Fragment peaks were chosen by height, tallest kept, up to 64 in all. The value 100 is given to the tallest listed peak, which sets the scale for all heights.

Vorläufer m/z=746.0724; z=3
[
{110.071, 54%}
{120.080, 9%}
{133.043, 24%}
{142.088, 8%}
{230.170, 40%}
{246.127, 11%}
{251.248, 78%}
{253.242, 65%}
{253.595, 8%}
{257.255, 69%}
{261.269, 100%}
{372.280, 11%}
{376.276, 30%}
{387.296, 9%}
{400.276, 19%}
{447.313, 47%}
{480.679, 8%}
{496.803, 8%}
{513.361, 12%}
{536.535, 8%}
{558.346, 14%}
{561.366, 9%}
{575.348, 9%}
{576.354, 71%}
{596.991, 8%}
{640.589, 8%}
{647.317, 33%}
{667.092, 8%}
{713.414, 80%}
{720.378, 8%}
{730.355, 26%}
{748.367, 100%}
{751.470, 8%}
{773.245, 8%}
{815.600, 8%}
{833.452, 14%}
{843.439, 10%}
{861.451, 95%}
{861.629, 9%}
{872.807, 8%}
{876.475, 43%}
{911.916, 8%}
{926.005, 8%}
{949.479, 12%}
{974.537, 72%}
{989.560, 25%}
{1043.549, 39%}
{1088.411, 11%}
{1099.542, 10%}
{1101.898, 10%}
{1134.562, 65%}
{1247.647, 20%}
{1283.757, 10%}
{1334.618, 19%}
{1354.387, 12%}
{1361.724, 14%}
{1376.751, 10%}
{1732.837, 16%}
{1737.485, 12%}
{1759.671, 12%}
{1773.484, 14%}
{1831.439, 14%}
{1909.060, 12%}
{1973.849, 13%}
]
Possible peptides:
* (tmt)-SSNETILC(cam)LLYHEAK(tmt) | confident
Chemical formula: C93[13C]8H164N22[15N]2O30S | Calculated mass: 2235.1975 Da | Precursor error: -1.0 ppm | Matched intensity: 53% | Source protein: FERM domain-containing protein 8 (MGAL_10B063663, A0A8B6E5T3) | Taxon: Mytilus galloprovincialis | Measured neutral mass: 2235.195 Da | Residues the ladder does not order: S1-E4
Ion assignments: 110.071 is imm H, 133.043 is imm C(cam), 230.170 is tag ion, 376.276 is y1, 447.313 is y2, 558.346 is y3-H2O, 576.354 is y3, 647.317 is b4, 713.414 is y4, 730.355 is b5-H2O, 748.367 is b5, 833.452 is a6, 843.439 is b6-H2O, 861.451 is b6, 876.475 is y5, 974.537 is b7, 989.560 is y6, 1134.562 is b8, 1247.647 is b9

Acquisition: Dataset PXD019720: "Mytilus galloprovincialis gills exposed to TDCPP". Sample species: Mytilus galloprovincialis. Sample details: run type: fraction series; material: gills; mixed conditions: control, solvent control (acetone) and TDCPP 10 µg/L at 7 and 28 days; extract: high pH reversed-phase peptide fraction; fraction: fraction 5. The digesting enzyme was trypsin. Acquired on LTQ Orbitrap Elite.